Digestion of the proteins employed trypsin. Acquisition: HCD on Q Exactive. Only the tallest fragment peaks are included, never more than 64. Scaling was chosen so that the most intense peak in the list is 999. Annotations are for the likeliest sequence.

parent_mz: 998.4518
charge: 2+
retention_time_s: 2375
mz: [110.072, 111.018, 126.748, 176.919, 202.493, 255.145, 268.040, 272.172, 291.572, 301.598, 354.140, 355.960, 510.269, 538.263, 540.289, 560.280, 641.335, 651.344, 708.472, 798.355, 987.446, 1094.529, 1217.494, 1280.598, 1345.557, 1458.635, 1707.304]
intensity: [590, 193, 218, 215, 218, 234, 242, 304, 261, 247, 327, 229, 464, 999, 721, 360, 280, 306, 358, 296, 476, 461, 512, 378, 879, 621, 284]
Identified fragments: y(2) +PR at 272.172, y(5) +PGN at 540.289, y(6) +T at 641.335, y(8) +WC[Carbamidomethyl] at 987.446, y(10) +DD at 1217.494, y(11) +Q at 1345.557, y(12) +I at 1458.635, y(13)++ +H at 798.355, b(5) at 538.263, b(6) +I at 651.344, y(2)-NH3 at 255.145, a(5) at 510.269, internal SEH at 354.140, imm. H at 110.072
Candidates:
- AISEHIQDDWC[Carbamidomethyl]TPGNPR (prob. 0.99)
PTMs: carbamidomethylation on C11
Elemental formula: C84H126N26O29S
Calculated mass: 1994.8905 Da